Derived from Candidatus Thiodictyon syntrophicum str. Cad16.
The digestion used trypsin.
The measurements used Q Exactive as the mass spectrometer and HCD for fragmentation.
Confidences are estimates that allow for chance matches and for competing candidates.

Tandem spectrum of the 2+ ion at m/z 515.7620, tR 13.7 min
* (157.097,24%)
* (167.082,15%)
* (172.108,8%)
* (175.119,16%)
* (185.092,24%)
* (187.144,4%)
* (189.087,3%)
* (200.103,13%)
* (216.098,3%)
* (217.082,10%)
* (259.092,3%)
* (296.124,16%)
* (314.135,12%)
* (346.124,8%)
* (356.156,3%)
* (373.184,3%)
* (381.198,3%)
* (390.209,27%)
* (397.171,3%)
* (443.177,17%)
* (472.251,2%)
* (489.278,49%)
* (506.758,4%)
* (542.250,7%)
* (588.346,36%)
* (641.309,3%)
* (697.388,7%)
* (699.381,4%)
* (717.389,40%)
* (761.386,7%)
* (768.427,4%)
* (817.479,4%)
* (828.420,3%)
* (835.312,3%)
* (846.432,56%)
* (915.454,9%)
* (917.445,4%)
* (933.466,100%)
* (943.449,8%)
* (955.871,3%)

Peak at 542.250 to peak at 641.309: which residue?
The observed gap, 99.059, agrees with the residue mass of valine (V), 99.068.

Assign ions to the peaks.
175.119: y1 | 390.209: y3 | 489.278: y4 | 588.346: y5 | 717.389: y6 | 846.432: y7 | 933.466: y8 | 185.092: b2 | 314.135: b3 | 443.177: b4 | 542.250: b5 | 641.309: b6 | 373.184: y3-NH3 | 472.251: y4-NH3 | 699.381: y6-H2O | 828.420: y7-H2O | 915.454: y8-H2O | 167.082: b2-H2O | 296.124: b3-H2O | 157.097: a2 | 506.758: p-H2O^2+ | 189.087: internal SE-CO | 216.098: internal SQ | 217.082: internal SE | 259.092: internal EE | 346.124: internal SEE

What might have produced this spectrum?
PSEEVVSQR - high, 99%

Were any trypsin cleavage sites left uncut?
Zero missed sites.

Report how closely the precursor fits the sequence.
The computed m/z is 515.7618; the error is therefore +0.3 ppm.